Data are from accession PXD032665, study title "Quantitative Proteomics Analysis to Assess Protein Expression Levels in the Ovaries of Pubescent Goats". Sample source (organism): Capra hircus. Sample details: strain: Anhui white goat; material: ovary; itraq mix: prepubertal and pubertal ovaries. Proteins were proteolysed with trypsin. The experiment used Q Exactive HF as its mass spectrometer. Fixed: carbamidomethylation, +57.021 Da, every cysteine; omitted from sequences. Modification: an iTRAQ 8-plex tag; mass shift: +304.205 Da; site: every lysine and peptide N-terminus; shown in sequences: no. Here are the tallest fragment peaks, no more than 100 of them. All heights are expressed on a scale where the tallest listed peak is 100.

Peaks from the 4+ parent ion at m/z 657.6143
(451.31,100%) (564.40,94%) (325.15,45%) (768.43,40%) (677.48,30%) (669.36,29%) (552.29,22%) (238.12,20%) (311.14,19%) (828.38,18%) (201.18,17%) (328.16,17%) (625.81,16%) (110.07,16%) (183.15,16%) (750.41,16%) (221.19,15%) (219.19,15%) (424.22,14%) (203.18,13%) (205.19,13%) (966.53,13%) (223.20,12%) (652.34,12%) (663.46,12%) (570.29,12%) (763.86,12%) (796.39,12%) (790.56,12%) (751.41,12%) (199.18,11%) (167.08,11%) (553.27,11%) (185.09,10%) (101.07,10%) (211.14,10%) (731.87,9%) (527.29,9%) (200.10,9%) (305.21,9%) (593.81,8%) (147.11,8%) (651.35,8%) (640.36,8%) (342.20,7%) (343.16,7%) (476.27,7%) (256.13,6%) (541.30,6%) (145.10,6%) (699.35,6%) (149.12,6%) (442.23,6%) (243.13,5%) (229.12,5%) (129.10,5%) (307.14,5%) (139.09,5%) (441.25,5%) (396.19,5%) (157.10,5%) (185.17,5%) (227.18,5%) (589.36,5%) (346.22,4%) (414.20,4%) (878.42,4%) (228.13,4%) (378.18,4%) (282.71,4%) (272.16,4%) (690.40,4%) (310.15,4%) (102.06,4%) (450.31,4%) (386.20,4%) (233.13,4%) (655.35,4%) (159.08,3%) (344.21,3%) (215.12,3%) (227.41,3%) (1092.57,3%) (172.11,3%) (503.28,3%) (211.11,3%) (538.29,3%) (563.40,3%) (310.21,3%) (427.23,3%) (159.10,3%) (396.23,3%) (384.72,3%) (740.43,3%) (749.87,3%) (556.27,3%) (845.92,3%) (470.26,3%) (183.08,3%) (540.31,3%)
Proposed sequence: GNITFEHM[Oxidation]FEEVPIVIK
Match confidence: 0.99
Other candidates: none found
Monoisotopic mass: 2626.4290 Da
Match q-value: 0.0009
Protein match: Eukaryotic translation initiation factor 3 subunit H (EIF3H, A0A8C2S966)
Protein positions: 184-200
Precursor neutral mass: 2626.428 Da
Residues whose order the peaks leave open: G1-N2, F5-E6, V12-I14
What each peak is:
451.31,y1
564.40,y2
282.71,y2²⁺
663.46,y3
476.27,b2
589.36,b3
690.40,b4
966.53,b6
552.29,b7²⁺
625.81,b8²⁺
699.35,b9²⁺
763.86,b10²⁺
828.38,b11²⁺
310.21,int VPI
102.06,immonium E
110.07,immonium H
305.21,intact tag